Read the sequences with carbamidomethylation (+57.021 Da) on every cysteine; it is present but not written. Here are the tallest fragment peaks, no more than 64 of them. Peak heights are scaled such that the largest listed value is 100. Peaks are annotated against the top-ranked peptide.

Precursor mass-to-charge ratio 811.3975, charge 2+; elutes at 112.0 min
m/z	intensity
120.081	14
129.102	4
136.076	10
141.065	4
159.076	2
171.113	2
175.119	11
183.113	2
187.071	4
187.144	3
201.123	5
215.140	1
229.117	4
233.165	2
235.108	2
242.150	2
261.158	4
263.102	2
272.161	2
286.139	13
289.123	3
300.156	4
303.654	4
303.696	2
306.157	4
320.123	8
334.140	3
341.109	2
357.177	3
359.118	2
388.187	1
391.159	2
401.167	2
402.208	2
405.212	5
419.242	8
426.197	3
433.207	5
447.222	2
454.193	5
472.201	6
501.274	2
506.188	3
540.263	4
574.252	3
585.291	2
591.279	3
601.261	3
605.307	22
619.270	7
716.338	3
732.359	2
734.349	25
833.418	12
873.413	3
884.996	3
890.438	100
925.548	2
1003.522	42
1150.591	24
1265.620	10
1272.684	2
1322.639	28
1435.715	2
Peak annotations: y_1 at 175.119; y_2 at 306.157; y_3 at 419.242; y_5 at 605.307; y_6 at 734.349; y_7 at 833.418; y_8 at 890.438; y_9 at 1003.522; y_10 at 1150.591; y_11 at 1265.620; y_12 at 1322.639; y_13 at 1435.715; b_2 at 187.071; b_3 at 300.156; b_4 at 357.177; b_5 at 472.201; b_6 at 619.270; b_7 at 732.359; y_6-H2O at 716.338; y_8-NH3 at 873.413; b_5-H2O at 454.193; b_6-H2O at 601.261; a_2 at 159.076; a_3 at 272.161; a_6 at 591.279; int IG at 171.113; int DI-CO at 201.123; int DI at 229.117; int FL-CO at 233.165; int DF-CO at 235.108; int FL at 261.158; int DF at 263.102; int DIG at 286.139; int GDF at 320.123; int DIGD at 401.167; int IGDF at 433.207; Imm-F at 120.081
Assignment: ADIGDFLGVEGEIMR, very strong
Mods: none
Chemical formula: C70H112N18O24S
Monoisotopic mass: 1620.7818 Da
Precursor mass error: -0.8 ppm
Protein: Lysine--tRNA ligase (lysS, Q8DUW8)
Protein positions: 110-124
Order not shown by the fragments: A1-D2, G11-E12

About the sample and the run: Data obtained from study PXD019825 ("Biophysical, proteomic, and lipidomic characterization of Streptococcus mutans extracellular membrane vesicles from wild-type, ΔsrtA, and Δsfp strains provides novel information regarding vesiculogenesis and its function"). Taxon: Streptococcus mutans serotype C. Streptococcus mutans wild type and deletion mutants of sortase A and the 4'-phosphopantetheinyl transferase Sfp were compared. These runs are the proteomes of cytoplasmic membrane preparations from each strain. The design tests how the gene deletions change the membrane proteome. Sample conditions: material: cytoplasmic membrane; medium: Terleckyj defined medium; genotype: wild type. Cleavage enzyme: trypsin. Instrument = Q Exactive HF.